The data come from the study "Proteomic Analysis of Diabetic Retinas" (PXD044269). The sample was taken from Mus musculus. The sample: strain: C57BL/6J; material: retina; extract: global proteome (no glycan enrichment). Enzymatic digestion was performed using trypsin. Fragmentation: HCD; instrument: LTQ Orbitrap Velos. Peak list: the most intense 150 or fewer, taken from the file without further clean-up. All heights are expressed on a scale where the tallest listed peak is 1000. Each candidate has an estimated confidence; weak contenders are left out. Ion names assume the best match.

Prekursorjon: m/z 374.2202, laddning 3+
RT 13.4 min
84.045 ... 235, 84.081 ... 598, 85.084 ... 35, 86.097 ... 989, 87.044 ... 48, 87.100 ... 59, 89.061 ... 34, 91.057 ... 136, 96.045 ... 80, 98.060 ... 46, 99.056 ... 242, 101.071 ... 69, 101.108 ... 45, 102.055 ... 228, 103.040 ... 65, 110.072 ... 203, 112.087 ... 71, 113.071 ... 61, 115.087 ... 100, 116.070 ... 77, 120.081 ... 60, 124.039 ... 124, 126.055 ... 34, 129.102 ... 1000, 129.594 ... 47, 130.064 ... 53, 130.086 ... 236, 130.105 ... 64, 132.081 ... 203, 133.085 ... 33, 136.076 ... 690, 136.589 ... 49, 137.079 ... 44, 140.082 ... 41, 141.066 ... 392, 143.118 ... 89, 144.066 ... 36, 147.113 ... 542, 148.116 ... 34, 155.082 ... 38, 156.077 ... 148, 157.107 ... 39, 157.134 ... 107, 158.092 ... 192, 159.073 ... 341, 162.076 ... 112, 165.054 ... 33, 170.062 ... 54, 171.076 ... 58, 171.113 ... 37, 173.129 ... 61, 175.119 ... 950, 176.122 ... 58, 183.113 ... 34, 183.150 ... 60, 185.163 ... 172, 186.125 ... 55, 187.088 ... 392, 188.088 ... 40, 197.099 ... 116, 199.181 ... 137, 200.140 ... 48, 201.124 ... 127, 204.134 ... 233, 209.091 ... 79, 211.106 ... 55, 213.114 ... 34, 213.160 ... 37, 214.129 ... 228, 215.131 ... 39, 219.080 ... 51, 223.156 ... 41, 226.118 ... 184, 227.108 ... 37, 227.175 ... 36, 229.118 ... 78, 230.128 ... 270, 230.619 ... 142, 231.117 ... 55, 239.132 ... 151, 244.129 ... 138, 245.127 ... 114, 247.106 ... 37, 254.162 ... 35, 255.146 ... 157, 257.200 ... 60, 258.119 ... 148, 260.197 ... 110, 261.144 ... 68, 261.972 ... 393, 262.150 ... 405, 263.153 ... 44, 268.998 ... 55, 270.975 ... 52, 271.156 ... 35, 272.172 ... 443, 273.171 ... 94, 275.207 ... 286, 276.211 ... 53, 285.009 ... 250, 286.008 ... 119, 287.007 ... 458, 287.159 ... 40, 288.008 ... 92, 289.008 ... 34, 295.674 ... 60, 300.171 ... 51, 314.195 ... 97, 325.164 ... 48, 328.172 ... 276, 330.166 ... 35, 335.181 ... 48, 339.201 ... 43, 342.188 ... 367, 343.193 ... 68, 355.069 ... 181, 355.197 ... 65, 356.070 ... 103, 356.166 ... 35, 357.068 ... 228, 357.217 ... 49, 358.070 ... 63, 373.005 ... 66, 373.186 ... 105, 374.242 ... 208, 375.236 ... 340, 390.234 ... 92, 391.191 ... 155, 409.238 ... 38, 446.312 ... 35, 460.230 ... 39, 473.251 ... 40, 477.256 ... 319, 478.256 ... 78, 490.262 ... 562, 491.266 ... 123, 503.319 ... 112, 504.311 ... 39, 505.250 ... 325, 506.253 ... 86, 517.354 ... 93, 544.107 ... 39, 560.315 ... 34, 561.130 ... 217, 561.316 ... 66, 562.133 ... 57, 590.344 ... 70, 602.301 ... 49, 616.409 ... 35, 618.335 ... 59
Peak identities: 84.045 imm. Q-NH3, 84.081 imm. K-NH3, 85.084 imm. K-NH3 isotope, 86.097 imm. L/I, 87.100 imm. L/I isotope, 99.056 b2-NH3++, 101.071 imm. Q, 101.108 imm. K, 112.087 imm. R-NH3, 129.102 y1-H2O, 129.594 y2-NH3++, 130.086 y1-NH3, 136.076 imm. Y, 137.079 imm. Y isotope, 147.113 y1, 148.116 y1 isotope, 214.129 b2, 215.131 b2 isotope, 275.207 y2, 276.211 y2 isotope, 314.195 a3, 325.164 b3-NH3, 342.188 b3, 343.193 b3 isotope, 390.234 y3, 477.256 a4, 478.256 a4 isotope, 503.319 y4, 505.250 b4, 506.253 b4 isotope, 561.316 int RQYL, 590.344 a5, 618.335 b5
Candidate peptides:
- GRQYLLDKK (confidence 99%)
Chemical formula: C50H85N15O14; Theoretical neutral mass: 1119.6400 Da; Precursor error: -1.1 ppm; Matched intensity: 34%; Cleavages seen: 7 of 8; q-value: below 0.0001; Source protein: Gamma-crystallin S (Crygs, O35486); Residues: 147-155; Order not fixed by the main ion series: G1-R2